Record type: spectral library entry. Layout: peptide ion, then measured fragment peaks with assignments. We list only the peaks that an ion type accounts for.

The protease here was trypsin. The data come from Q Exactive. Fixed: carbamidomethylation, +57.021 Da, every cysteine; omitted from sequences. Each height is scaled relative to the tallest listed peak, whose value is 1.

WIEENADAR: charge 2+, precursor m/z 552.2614
102.055, 0.050 <imm E>
158.093, 0.070 <y1-NH3>
159.092, 0.633 <imm W>
175.119, 0.167 <y1>
186.088, 0.030 <int. NA>
229.130, 0.050 <y2-NH3>
246.157, 1.000 <y2>
272.176, 0.717 <a2>
300.171, 0.021 <b2>
344.156, 0.053 <y3-NH3>
355.125, 0.073 <int. EEN-H2O>
361.185, 0.035 <y3>
373.135, 0.024 <int. EEN>
432.221, 0.024 <y4>
529.235, 0.017 <y5-NH3>
546.264, 0.131 <y5>
657.293, 0.056 <y6-H2O>
675.304, 0.199 <y6>
786.336, 0.103 <y7-H2O>
787.329, 0.037 <y7-NH3>
804.351, 0.860 <y7>
917.434, 0.364 <y8>
ID confidence: confident, 99%